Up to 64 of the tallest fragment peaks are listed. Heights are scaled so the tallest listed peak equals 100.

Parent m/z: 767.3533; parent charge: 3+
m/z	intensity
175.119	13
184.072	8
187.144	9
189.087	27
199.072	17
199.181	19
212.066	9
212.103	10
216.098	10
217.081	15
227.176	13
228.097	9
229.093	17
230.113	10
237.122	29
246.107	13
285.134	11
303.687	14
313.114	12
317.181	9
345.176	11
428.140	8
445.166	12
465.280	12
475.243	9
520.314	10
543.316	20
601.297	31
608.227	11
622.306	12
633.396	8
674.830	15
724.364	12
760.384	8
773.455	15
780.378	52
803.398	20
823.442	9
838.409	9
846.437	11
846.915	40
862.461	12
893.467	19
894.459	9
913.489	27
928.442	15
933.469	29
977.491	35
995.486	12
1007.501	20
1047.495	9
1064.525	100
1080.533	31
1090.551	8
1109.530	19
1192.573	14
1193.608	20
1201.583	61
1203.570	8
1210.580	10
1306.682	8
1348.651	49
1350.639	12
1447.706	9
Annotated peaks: 1064.525 = y9+, 1201.583 = y10+, 780.378 = y6+, 1348.651 = y11+, 846.915 = y15++, 601.297 = y10++, 189.087 = a2+, 803.398 = y14++, 1007.501 = y8+, 893.467 = y7+, 229.093 = internal NN, 199.072 = b2-H2O+, 674.830 = y11++, 928.442 = y16++, 217.081 = b2+, 175.119 = y1+, 246.107 = internal SSA, 445.166 = b4+, 724.364 = y12++, 622.306 = y4+, 313.114 = b3-H2O+, 608.227 = b5+, 285.134 = internal FH, 345.176 = internal SSAV, 216.098 = internal TN, 838.409 = y15-NH3++, 475.243 = y3+, 1447.706 = y12+, 228.097 = internal SSA-H2O, 1047.495 = y9-NH3+, 428.140 = b4-NH3+
Sequence: DTNNYSSAVFHGNIGTFWNR, confident, 99%
PTMs: none
Molecular formula: C102H142N30O32
Calculated mass: 2299.0406 Da
Source protein: LTA synthase family protein (IGS65_004215, A0AAX1K4M8)
Species: Streptococcus mutans
Neutral mass: 2299.038 Da

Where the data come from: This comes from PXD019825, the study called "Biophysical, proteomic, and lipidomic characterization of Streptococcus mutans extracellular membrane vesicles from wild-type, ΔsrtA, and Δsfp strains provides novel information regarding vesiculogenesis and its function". Taxonomy: Streptococcus mutans serotype C. Streptococcus mutans wild type and deletion mutants of sortase A and the 4'-phosphopantetheinyl transferase Sfp were compared. These runs are the proteomes of cytoplasmic membrane preparations from each strain. The design tests how the gene deletions change the membrane proteome. Conditions of this sample: material: cytoplasmic membrane; medium: Terleckyj defined medium; genotype: wild type. Enzyme used for proteolysis: trypsin. Acquisition was done on Q Exactive HF.